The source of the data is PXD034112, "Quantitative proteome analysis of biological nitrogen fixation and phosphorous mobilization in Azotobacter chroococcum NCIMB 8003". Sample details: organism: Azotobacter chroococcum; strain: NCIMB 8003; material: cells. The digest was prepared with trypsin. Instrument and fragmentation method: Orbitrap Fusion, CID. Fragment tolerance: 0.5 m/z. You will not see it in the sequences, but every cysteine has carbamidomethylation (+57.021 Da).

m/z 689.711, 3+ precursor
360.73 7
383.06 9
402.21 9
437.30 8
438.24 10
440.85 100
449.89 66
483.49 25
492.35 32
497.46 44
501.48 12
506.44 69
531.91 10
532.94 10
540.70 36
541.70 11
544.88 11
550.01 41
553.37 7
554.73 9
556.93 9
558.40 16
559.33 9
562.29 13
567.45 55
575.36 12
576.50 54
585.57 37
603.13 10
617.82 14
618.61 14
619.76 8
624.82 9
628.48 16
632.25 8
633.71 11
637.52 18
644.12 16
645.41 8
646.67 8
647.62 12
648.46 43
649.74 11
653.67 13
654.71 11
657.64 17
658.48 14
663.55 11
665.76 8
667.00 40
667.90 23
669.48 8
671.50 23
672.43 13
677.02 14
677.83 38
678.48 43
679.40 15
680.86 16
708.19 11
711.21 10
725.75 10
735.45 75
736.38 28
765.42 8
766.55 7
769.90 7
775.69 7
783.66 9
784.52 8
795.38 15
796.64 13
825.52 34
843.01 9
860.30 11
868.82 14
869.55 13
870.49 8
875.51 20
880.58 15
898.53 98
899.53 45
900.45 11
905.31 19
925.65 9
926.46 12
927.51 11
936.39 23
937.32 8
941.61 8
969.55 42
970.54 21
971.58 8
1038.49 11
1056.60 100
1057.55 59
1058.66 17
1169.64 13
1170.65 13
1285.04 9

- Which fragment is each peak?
  402.21 -> y4 | 501.48 -> y5 +V | 648.46 -> y6 +F | 735.45 -> y7 +S | 898.53 -> y8 +Y | 1056.60 -> y10 +SA | 646.67 -> y18³⁺ | 575.36 -> b5 | 506.44 -> b9²⁺ | 550.01 -> b10²⁺ +S | 667.00 -> b12²⁺ +AY | 925.65 -> b17²⁺ | 765.42 -> b7-H2O | 497.46 -> b9-H2O²⁺ | 449.89 -> b8²⁺ or y8²⁺ | 576.50 -> b11-H2O²⁺ or y11-H2O²⁺ | 585.57 -> y11²⁺ or b11²⁺ | 969.55 -> y9 or y18²⁺ | 1169.64 -> y11 or b11 | 736.38 -> y7 13C | 899.53 -> y8 13C | 1057.55 -> y10 13C

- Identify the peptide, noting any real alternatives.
  EGFKIAHDISAYSFVALAK (0.99)

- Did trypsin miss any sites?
  Missed cleavage count: 1; located after K4.

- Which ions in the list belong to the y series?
  y4, y5, y6, y7, y8, y10 and y18.

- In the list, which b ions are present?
  b5, b9, b10, b12 and b17.